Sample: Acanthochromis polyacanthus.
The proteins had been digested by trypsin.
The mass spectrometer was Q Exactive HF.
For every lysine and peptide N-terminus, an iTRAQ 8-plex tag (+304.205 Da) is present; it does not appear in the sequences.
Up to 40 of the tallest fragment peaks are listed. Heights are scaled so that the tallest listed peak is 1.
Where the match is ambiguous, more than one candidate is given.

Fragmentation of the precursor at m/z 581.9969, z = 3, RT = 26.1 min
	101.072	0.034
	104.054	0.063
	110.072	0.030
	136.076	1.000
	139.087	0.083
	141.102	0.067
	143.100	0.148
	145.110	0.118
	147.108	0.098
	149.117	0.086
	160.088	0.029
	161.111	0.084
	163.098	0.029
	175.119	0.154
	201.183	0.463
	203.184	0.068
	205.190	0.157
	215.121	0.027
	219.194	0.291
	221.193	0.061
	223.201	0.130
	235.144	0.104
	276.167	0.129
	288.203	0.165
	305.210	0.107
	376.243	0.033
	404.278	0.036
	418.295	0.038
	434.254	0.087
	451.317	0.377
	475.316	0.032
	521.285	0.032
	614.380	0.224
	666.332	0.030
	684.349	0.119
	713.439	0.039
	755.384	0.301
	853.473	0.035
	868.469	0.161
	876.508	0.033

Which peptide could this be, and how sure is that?
ESYAIYVYK - 0.99

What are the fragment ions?
  136.08 imm Y
  451.32 y1
  755.38 b4
  614.38 y2
  868.47 b5
  684.35 b3
  305.21 tag ion
  434.25 b1
  876.51 y4
  521.29 b2
  666.33 b3-H2O

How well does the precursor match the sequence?
A theoretical m/z of 581.9974 puts the error at -0.9 ppm.